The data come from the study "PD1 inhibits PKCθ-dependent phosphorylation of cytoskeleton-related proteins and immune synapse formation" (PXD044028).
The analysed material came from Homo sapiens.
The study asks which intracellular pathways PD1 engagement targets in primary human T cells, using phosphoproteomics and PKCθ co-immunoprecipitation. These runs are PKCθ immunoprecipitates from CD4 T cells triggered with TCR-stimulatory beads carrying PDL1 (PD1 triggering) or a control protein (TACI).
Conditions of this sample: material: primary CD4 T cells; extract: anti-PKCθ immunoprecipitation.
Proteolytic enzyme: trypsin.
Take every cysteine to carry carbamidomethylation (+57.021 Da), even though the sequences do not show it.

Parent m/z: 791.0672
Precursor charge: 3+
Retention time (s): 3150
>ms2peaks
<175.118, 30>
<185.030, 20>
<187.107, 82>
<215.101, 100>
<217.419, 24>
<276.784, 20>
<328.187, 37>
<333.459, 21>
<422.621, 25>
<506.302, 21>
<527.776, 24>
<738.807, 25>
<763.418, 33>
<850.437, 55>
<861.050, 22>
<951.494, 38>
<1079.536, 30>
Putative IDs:
- DVLFSDLIELM[Oxidation]QTSEQAFLR: 90%
PTMs: oxidation on M11 | Chemical formula: C105H167N25O35S | Monoisotopic mass: 2370.1777 Da | Precursor error: +0.9 ppm | Intensity explained: 70% | Bond coverage: 8 of 19 | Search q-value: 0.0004 | From protein: Unconventional myosin-If (MYO1F, O00160) | Position in protein: 522-541 | Residues whose order the peaks leave open: D1-V2, F4-M11, E15-Q16, A17-L19
Peak labels: 175.12 is y_1; 506.30 is y_4; 763.42 is y_6; 850.44 is y_7; 951.49 is y_8; 1079.54 is y_9; 215.10 is b_2; 328.19 is b_3; 187.11 is a_2